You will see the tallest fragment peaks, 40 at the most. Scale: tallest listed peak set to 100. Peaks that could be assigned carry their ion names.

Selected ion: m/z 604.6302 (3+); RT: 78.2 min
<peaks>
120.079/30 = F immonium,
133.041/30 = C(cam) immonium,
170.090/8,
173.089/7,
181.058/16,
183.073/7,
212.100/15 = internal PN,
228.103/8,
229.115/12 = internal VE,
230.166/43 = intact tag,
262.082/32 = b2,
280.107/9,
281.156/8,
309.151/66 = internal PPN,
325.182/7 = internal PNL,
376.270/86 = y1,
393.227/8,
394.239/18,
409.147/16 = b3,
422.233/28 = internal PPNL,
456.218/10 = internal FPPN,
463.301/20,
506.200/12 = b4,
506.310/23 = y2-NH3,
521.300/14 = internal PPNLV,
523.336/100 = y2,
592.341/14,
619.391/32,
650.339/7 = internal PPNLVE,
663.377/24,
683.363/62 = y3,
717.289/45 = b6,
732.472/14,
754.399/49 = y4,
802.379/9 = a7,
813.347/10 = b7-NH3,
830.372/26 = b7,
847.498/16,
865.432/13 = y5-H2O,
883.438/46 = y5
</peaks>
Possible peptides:
  NM(+15.99)FPPNLVEAC(+57.02)FK(+229.16) 99%
Mods: oxidation on M2, carbamidomethylation on C11 and a TMT 6/10/11-plex tag on K13 | Formula: C79[13C]4H127N18[15N]O22S2 | Calculated monoisotopic mass: 1810.8949 Da | Explained intensity: 79% | Bonds covered: 10 of 12 | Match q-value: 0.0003 | Observed mass: 1810.869 Da

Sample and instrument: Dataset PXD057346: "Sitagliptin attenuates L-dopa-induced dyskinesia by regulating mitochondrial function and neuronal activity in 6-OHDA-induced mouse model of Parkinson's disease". Organism: Mus musculus. Conditions of this sample: run type: fraction series; material: striatum; mixed conditions: vehicle + L-dopa and sitagliptin + L-dopa; fraction: fraction 05. Protein cleavage by trypsin. Acquisition: HCD on Orbitrap Exploris 240.